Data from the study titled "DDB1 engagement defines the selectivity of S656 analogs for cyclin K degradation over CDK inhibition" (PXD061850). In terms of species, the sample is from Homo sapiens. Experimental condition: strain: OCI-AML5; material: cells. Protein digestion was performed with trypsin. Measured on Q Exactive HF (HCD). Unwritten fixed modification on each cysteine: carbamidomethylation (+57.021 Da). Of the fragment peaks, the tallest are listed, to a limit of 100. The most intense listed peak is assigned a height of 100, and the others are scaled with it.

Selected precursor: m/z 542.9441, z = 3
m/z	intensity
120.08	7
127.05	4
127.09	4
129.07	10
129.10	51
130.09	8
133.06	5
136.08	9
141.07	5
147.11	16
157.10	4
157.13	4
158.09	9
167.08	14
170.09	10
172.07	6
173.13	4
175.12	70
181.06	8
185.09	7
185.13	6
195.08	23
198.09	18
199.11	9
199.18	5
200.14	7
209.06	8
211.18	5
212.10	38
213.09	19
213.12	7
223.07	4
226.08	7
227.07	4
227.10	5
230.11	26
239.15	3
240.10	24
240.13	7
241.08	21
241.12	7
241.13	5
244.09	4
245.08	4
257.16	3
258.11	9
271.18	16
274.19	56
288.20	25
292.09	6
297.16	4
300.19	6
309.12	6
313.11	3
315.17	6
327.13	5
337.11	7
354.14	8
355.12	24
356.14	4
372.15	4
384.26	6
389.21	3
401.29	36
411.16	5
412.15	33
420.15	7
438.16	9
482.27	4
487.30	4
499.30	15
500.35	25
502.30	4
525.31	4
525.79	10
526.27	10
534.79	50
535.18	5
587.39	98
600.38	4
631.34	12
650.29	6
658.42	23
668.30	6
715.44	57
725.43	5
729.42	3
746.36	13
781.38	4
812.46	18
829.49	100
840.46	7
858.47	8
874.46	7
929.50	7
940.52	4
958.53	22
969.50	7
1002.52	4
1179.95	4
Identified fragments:
175.12: y1 +R
274.19: y2 +V
389.21: y3 +D
502.30: y4 +L
631.34: y5 +E
746.36: y6 +D
874.46: y7 +K
1002.52: y8 +Q
141.07: b1 +[Delta:H(2)C(2)]-N
198.09: b2 +G
158.09: y1-17
257.16: y2-17
181.06: b2-17
170.09: a2
241.13: a3
Proposed peptides:
  [Delta:H(2)C(2)]-NGALDQQKDELDVR	85%
Mods: an acetaldehyde adduct on the N-terminus
From protein: Nucleoprotein TPR (TPR, P12270)
Protein positions: 1585-1598
Protein's organism: Homo sapiens
Neutral mass: 1625.810 Da
Order not fixed by the main ion series: A3-Q6